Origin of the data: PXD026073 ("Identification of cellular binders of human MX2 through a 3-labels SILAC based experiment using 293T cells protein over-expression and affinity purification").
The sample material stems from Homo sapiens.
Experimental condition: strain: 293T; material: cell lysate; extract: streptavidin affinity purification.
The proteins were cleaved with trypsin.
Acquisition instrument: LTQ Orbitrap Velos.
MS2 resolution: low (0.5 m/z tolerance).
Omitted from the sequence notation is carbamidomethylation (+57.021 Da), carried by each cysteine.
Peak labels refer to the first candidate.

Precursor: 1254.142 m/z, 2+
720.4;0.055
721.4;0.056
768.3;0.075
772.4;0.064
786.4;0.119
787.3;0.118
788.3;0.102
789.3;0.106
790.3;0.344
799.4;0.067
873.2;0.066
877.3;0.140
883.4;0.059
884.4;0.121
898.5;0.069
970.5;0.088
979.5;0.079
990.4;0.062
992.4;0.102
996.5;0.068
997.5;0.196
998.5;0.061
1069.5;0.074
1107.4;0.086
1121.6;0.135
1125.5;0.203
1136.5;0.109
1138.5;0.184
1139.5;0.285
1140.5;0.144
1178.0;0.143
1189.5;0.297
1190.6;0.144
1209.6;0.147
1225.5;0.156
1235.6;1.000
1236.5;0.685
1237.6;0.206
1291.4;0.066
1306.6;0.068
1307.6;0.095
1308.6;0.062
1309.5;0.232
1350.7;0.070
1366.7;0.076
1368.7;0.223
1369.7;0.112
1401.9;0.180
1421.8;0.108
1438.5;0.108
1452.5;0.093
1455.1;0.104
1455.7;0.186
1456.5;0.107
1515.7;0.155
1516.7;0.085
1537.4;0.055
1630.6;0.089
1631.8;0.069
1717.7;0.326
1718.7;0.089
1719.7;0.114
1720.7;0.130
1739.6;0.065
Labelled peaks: 790.3 -> y8, 877.3 -> y9 +S, 992.4 -> y10 +D, 1139.5 -> y11 +F, 1309.5 -> y13 +GL, 1438.5 -> y14 +E, 1739.6 -> y17 +SDV, 768.3 -> b7, 970.5 -> b9 +SD, 1069.5 -> b10 +V, 1368.7 -> b13 +EGL, 1515.7 -> b14 +F, 1717.7 -> b16 +DS, 772.4 -> y8-18, 1235.6 -> y12-17, 1291.4 -> y13-18, 1350.7 -> b13-18, 1140.5 -> y11+i, 1236.5 -> y12-17+i, 1369.7 -> b13+i, 1516.7 -> b14+i, 1718.7 -> b16+i
Match: TDLLIVLSDVEGLFDSPPGSDDAK[Label:2H(4)] (90%)
Modifications: a SILAC label on K24
Formula: C110H171[2H]4N25O41
Monoisotopic mass: 2506.2628 Da
Explained intensity: 49%
Cleavages seen: 8 of 23
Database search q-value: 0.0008
Measured neutral mass: 2506.269 Da
Order taken from the database: T1-L7, S8-D9, G12-L13, P17-K24